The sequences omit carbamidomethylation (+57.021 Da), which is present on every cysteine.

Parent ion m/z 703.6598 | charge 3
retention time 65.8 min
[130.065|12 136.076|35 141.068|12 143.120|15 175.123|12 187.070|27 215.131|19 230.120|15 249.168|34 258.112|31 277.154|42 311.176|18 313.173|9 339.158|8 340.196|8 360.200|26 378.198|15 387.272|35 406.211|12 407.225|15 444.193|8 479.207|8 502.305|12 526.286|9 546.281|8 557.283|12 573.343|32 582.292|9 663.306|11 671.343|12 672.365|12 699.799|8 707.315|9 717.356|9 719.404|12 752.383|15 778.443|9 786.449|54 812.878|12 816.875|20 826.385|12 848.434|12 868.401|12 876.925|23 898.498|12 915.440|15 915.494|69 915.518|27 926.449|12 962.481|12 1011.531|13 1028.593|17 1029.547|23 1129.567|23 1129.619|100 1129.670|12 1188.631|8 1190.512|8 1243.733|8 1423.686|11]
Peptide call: ADAVTLDGGFIYEAGLAPYK, carrying a calcium ion in place of two protons (+37.947 Da) at an undetermined site
ID confidence: 0.40
Neutral mass: 2107.958 Da
Peak identities: 136.076 = Y immonium, 187.070 = b2, 258.112 = b3, 407.225 = y3, 719.404 = y7, 826.385 = y15++, 848.434 = y8, 868.401 = y16-NH3++, 876.925 = y16++, 926.449 = y17++, 1011.531 = y9

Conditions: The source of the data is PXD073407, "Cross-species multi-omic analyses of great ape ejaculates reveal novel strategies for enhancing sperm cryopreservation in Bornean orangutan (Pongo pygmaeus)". Species in the dataset: Pan troglodytes and Pongo pygmaeus. Sample details: material: seminal plasma. Protease used: trypsin. MS instrument: Orbitrap Fusion.